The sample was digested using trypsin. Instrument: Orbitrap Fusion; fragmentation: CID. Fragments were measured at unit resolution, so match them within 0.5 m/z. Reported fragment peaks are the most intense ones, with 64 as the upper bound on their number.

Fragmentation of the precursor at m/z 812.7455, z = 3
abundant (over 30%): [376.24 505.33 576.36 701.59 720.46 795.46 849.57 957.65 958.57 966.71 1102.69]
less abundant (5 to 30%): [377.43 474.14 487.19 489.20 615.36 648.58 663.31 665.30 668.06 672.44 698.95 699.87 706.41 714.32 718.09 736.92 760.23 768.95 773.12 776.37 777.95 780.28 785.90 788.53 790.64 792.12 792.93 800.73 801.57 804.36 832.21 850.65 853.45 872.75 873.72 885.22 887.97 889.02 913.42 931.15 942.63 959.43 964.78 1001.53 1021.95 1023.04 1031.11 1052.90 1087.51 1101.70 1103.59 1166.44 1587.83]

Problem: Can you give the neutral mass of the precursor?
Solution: 2435.215 Da [(m/z − 1.00728) × 3].

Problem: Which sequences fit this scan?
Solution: (+229.16)-TELLGEETPMAADEGSAEK(+229.16) 99%

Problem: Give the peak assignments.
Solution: y2 505.33 | b17-H2O 2+ 957.65 | y1 376.24 | b8 1102.69 | y5 720.46 | b17 2+ 966.71 | y3 576.36 | b11 2+ 701.59 | y6 849.57 | b16 2+ 931.15 | b12 2+ 736.92 | b8 isotope 1103.59 | y11 2+ 668.06 | b7 1001.53 | b18 2+ 1031.11 | y4 663.31 | y1 isotope 377.43 | b13 1587.83

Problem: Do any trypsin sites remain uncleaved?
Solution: There are none.